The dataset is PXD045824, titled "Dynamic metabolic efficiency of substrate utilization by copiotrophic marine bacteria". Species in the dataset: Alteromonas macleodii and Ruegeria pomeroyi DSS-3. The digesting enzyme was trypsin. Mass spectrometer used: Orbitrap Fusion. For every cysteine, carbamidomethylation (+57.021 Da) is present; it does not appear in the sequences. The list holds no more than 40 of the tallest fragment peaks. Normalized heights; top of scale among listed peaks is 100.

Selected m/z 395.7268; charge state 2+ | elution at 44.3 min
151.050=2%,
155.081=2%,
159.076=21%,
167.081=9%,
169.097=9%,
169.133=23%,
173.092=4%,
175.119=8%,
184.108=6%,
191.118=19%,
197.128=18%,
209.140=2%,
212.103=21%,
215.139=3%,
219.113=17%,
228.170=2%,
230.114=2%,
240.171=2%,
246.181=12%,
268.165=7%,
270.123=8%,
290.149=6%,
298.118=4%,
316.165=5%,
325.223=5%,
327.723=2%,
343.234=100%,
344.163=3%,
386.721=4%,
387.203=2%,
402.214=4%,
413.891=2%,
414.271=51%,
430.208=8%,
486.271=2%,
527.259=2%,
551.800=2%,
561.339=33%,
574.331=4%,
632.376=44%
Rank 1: GTAFAPVK
Match confidence: high
Modified residues: none | Monoisotopic mass: 789.4385 Da | Precursor mass error: +0.7 ppm | Share of listed intensity explained: 87% | Cleavages seen: 5 of 7 | Source protein: Iron-binding zinc finger CDGSH type domain-containing protein (SPO0943, Q5LUV9) | Order not shown by the fragments: G1-T2, V7-K8
Ions assigned: {"343.234": "y3+", "414.271": "y4+", "632.376": "y6+", "561.339": "y5+", "169.133": "int. PV-CO", "212.103": "b3-H2O+", "159.076": "b2+", "191.118": "int. AF-CO", "197.128": "int. PV", "219.113": "int. AF", "246.181": "y2+", "169.097": "int. AP", "430.208": "b5-H2O+", "268.165": "int. APV", "290.149": "int. AFA", "316.165": "int. FAP", "325.223": "y3-H2O+", "173.092": "int. TA", "386.721": "precursor-H2O++", "387.203": "int. AFAP", "230.114": "b3+", "527.259": "b6-H2O+", "228.170": "y2-H2O+", "155.081": "int. TA-H2O"}